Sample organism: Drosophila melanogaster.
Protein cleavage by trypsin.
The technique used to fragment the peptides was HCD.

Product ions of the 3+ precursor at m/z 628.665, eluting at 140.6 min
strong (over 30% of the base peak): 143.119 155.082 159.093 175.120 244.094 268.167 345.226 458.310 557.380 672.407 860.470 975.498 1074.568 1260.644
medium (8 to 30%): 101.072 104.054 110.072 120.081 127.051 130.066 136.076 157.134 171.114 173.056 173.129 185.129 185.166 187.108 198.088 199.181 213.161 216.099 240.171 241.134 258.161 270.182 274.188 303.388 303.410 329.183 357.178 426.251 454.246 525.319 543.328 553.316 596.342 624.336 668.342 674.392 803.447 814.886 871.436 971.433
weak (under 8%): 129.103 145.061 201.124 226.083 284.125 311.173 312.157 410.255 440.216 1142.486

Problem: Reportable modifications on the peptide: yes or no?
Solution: No, nothing to report.

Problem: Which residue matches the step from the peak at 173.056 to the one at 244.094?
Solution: The interval measures 71.038 and matches alanine (A), residue mass 71.037.

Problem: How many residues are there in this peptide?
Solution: Peptide length = 18 residues.

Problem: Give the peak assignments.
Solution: 175.120 [y1 +R], 274.188 [y2 +V], 345.226 [y3 +A], 458.310 [y4 +L], 557.380 [y5 +V], 672.407 [y6 +D], 803.447 [y7 +M], 860.470 [y8 +G], 975.498 [y9 +D], 1074.568 [y10 +V], 1260.644 [y11 +W], 173.056 [b2 +GD], 244.094 [b3 +A], 357.178 [b4 +L], 624.336 [b7 +PGI], 226.083 [b3-H2O], 145.061 [a2], 216.099 [a3], 329.183 [a4], 596.342 [a7], 143.119 [GI-CO internal], 155.082 [PG internal], 157.134 [AL-CO internal], 171.114 [GI internal], 185.129 [AL internal], 185.166 [VL-CO internal], 213.161 [VL internal], 268.167 [LPG internal], 454.246 [PGIW internal], 553.316 [PGIWV internal], 668.342 [PGIWVD internal], 104.054 [immonium M], 159.093 [immonium W]

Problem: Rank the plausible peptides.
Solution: GDALPGIWVDGMDVLAVR [0.99]

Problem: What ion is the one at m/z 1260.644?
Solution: The peak at m/z 1260.644 belongs to y11, i.e. the last 11 residues (WVDGMDVLAVR), charge 1+.